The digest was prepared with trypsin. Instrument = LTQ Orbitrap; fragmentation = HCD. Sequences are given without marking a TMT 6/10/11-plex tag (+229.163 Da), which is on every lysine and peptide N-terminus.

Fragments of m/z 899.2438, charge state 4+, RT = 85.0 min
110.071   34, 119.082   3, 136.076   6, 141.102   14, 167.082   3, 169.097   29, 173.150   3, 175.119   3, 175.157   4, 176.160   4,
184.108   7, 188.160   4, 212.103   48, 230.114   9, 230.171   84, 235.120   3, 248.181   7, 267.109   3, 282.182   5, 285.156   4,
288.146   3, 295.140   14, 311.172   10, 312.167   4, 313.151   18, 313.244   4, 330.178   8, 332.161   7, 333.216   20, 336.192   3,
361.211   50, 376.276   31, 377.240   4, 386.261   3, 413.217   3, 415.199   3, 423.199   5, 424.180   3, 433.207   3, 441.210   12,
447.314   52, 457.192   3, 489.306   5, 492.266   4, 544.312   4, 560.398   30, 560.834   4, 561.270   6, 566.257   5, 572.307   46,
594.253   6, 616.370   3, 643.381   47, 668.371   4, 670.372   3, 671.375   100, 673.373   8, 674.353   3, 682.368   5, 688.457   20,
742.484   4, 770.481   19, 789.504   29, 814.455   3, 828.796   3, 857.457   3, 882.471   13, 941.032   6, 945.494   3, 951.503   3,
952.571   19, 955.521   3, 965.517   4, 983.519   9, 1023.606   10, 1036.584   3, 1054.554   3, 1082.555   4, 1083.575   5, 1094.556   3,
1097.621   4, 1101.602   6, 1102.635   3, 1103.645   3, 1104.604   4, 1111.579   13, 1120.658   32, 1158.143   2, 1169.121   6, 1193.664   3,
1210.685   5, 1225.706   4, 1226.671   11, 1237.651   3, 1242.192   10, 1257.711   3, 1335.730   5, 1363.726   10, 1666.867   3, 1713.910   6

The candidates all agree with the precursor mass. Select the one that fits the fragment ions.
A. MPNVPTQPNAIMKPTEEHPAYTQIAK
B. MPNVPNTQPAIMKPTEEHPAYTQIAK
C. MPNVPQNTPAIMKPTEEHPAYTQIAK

B, i.e. MPNVPNTQPAIMKPTEEHPAYTQIAK. Matched b and y ions: 22 for A, 26 for B and 24 for C.

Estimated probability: 0.99
Matched peaks:
imm(H) 110.07
imm(Y) 136.08
int. PA-CO 141.10
int. PA 169.10
int. PN-CO 184.11
int. PN 212.10
int. TQ 230.11
tag ion 230.17
int. HP 235.12
int. EH 267.11
int. PAI 282.18
int. PNT-H2O 295.14
int. PNV 311.17
int. PNT 313.15
int. PAY 332.16
a1 333.22
b1 361.21
y1 376.28
int. PAYT 433.21
int. PNTQ 441.21
y2 447.31
int. PTEE 457.19
int. MK 489.31
a3 544.31
y3 560.40
y8²⁺ 560.83
int. PAYTQ 561.27
b3 572.31
int. PTEEH 594.25
a4 643.38
b4 671.38
int. PAYTQI 674.35
y4 688.46
int. PAIMK 770.48
y5 789.50
y13²⁺ 857.46
b6 882.47
b13²⁺ 941.03
y6 952.57
a7 955.52
b7-H2O 965.52
b7 983.52
y7 1023.61
b8-NH3 1094.56
y15²⁺ 1101.60
b16²⁺ 1104.60
b8 1111.58
y8 1120.66
y16²⁺ 1158.14
b17²⁺ 1169.12
y17²⁺ 1193.66
b18²⁺ 1237.65
y18²⁺ 1242.19
y9 1257.71
y13 1713.91